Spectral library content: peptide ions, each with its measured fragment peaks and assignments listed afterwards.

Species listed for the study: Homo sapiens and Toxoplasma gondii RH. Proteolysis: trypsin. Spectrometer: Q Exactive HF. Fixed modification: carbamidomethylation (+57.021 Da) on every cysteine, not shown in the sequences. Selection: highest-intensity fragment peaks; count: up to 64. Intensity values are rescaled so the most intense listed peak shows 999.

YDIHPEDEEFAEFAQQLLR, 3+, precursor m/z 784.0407
```
110.072,10 imm. H;
120.081,69 imm. F;
136.076,13 imm. Y;
175.120,35 y1;
201.088,15 AE internal;
201.123,20 DI-CO internal;
229.119,30 DI internal;
271.177,10 y2-NH3;
288.204,44 y2;
320.201,11;
348.157,16 EFA internal;
379.208,11;
397.698,13;
401.287,48 y3;
431.241,17;
437.252,11;
441.246,28 AQQL internal;
451.252,14;
471.172,23 PEDE internal;
473.757,15;
476.232,11;
493.250,54;
496.163,11;
501.249,44;
506.310,23;
508.288,27;
529.292,292 y9-H2O 2+;
534.259,13;
576.273,15;
600.216,28 PEDEE internal;
615.756,17;
619.394,28;
624.281,20;
626.307,16;
638.265,62 b10 2+;
639.381,54;
657.406,318 y5;
666.341,22;
711.409,45 y6-NH3;
728.444,492 y6;
734.411,88;
755.364,27;
770.392,61;
816.430,29;
840.400,29;
850.388,87;
858.473,44;
870.363,68 b7;
875.514,657 y7;
894.465,39;
901.492,121;
946.502,439;
987.525,163 y8-NH3;
999.411,149 b8;
1004.551,534 y8;
1075.592,261 y9;
1110.429,81 b9-H2O;
1128.448,999 b9;
1187.639,250;
1275.513,364 b10;
1346.563,184 b11;
1468.818,217;
1475.599,361 b12
```
Estimated confidence: secure, 99%

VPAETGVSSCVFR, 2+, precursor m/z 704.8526
```
129.103,45;
175.120,48 y1;
298.140,71 PAE internal;
366.689,86;
415.215,44;
475.289,45;
495.296,41;
522.233,142;
540.244,112;
542.309,60;
552.318,96;
554.275,44;
581.285,48 y4;
583.346,88;
603.295,109;
635.317,436;
638.291,82;
639.324,44;
641.348,54;
646.308,76 y12-H2O 2+;
655.314,190 y12 2+;
663.340,68;
668.316,117 y5;
680.385,98;
687.336,96;
696.375,75;
732.369,65;
743.358,39;
752.401,50;
755.350,454 y6;
767.322,82;
772.339,105;
777.449,68;
781.344,40;
830.393,194;
850.485,118;
854.422,135 y7;
871.409,208;
880.408,124;
893.462,126;
911.445,679 y8;
926.464,66;
929.470,182;
937.442,49;
944.439,72;
953.492,65;
965.505,214;
970.490,383;
981.461,125;
1003.478,65;
1008.503,154;
1012.493,964 y9;
1068.490,68;
1078.507,337;
1081.506,153;
1108.588,294;
1111.549,97;
1123.519,151 y10-H2O;
1141.533,735 y10;
1164.635,119;
1169.598,211;
1179.555,154;
1212.573,999 y11;
1309.623,177 y12
```
Estimated confidence: secure, 99%

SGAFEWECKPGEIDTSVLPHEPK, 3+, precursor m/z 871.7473
```
120.081,28 imm. F;
129.103,18 y1-H2O;
216.099,53 b3;
235.120,42 PH internal;
244.166,35 y2;
277.119,28 FE internal;
289.133,43 CK internal;
335.172,25;
355.199,37 y3-H2O;
364.163,76 PHE internal;
428.217,24;
474.199,22 b5-H2O;
476.161,30 WEC internal;
477.250,27 LPHE internal;
492.208,44 b5;
510.268,26 y4;
512.239,22 PGEID internal;
529.307,35;
607.322,375 y5;
617.365,19;
633.274,21;
663.344,24;
678.291,26 b6;
682.302,22;
701.316,24;
720.408,99 y6;
759.896,37 y14 2+;
764.392,28;
781.373,35;
788.417,18;
800.371,32;
807.336,35 b7;
819.472,67 y7;
823.951,33 y15 2+;
854.437,20;
861.433,62;
879.422,53;
886.498,34;
904.450,44;
906.504,104 y8;
912.459,59;
929.407,33;
939.941,40;
955.445,49;
959.485,75 y17-H2O 2+;
968.473,73 y17 2+;
1007.560,160 y9;
1040.555,47;
1047.534,122;
1061.516,148 y18 2+;
1069.508,29;
1116.517,125;
1118.564,281;
1122.583,234 y10;
1126.044,78 y19 2+;
1145.570,49;
1199.594,102 y20 2+;
1217.641,299 y11-H2O;
1235.662,93 y11;
1275.623,209;
1316.703,179;
1500.766,88 y14-H2O;
1515.737,95;
1518.784,999 y14
```
Estimated confidence: secure, 99%

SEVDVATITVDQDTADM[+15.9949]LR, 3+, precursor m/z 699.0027
```
189.087,43 a2;
217.082,88 b2;
316.151,42 b3;
369.182,85;
371.242,35 y3-CH4SO;
386.216,109;
431.176,87 b4;
435.239,54 y3;
450.753,99;
459.262,48;
468.264,56;
479.264,122;
482.258,36;
486.268,56 y4-CH4SO;
502.246,50;
514.779,45;
515.280,74;
523.786,61;
530.246,88 b5;
533.286,172;
550.269,119 y4;
550.796,40;
557.307,82 y5-CH4SO;
559.308,116;
564.354,58;
592.347,316;
597.299,39;
601.292,51;
621.305,159 y5;
658.353,179 y6-CH4SO;
664.367,36;
684.317,57 b7-H2O;
693.314,686;
702.336,83 b7;
704.363,59;
722.352,281 y6;
755.364,35;
765.378,35;
773.379,269 y7-CH4SO;
792.383,999;
817.460,218;
819.359,48;
837.379,362 y7;
884.415,106;
901.445,194 y8-CH4SO;
905.467,782;
918.488,94;
944.451,48;
948.415,155 y8-NH3;
965.439,177 y8;
976.503,689;
998.458,69;
1016.463,498 y9-CH4SO;
1047.541,657;
1062.452,121 y9-H2O;
1072.543,58;
1080.466,511 y9;
1115.537,241 y10-CH4SO;
1117.599,121;
1144.524,70;
1179.534,172 y10;
1188.643,367;
1216.588,203 y11-CH4SO;
1280.574,187 y11
```
Estimated confidence: secure, 99%

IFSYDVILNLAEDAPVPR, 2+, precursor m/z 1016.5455
```
120.081,19 imm. F;
136.076,13 imm. Y;
175.119,13 y1;
201.123,12;
211.144,11;
223.108,12;
233.165,27 a2;
261.160,34 b2;
272.172,45 y2;
279.101,11;
305.904,10;
328.188,15 DVI internal;
330.180,21 b3-H2O;
341.144,12;
348.193,21 b3;
366.131,52 SYD internal;
374.241,12;
465.196,27 SYDV internal;
468.292,52 y4;
513.196,50 FSYD internal;
539.330,333 y5;
560.272,46;
578.283,35;
581.278,27;
585.296,91;
654.358,61 y6;
656.330,34;
698.354,35;
707.339,40 b6-H2O;
710.374,41;
725.344,92 b6;
783.404,57 y7;
854.441,340 y8;
950.467,64;
967.516,91 y9;
969.542,49;
1018.540,101;
1065.535,67;
1070.525,70;
1075.539,76;
1081.567,955 y10;
1126.577,117;
1144.530,149;
1194.653,999 y11;
1307.719,851 y12;
1521.827,266 y14
```
Estimated confidence: secure, 99%